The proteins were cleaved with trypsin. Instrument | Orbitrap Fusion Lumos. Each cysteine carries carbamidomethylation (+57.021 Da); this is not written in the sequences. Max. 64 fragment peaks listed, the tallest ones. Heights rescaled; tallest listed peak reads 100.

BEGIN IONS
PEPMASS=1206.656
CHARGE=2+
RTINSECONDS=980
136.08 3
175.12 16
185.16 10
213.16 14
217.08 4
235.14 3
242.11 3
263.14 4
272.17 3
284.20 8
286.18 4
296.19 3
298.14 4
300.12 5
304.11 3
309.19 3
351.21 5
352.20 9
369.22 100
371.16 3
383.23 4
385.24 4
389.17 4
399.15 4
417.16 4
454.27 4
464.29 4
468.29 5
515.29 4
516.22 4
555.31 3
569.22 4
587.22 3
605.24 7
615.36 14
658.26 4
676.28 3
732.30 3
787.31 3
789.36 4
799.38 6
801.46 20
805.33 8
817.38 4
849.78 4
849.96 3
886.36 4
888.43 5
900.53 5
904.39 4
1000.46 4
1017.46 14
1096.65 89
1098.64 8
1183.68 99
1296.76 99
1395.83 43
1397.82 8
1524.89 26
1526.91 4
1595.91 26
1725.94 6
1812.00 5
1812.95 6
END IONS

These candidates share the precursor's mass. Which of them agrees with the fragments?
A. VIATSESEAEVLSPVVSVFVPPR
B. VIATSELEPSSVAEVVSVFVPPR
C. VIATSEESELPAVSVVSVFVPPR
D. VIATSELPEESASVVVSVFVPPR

Answer: A (VIATSESEAEVLSPVVSVFVPPR). The b and y ions that match come to 19 for A, 12 for B, 13 for C and 12 for D.

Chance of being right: 0.99
Annotated peaks: 175.12 = y1; 185.16 = a2; 213.16 = b2; 217.08 = int. SE; 272.17 = y2; 284.20 = b3; 296.19 = int. PVV; 304.11 = int. SES; 351.21 = y3-H2O; 352.20 = y3-NH3; 369.22 = y3; 385.24 = b4; 389.17 = int. ATSE; 417.16 = int. ESEA; 454.27 = b5-H2O; 468.29 = y4; 615.36 = y5; 799.38 = b8-H2O; 801.46 = y7; 817.38 = b8; 888.43 = b9; 900.53 = y8; 1017.46 = b10; 1096.65 = y10; 1183.68 = y11; 1296.76 = y12; 1395.83 = y13; 1524.89 = y14; 1595.91 = y15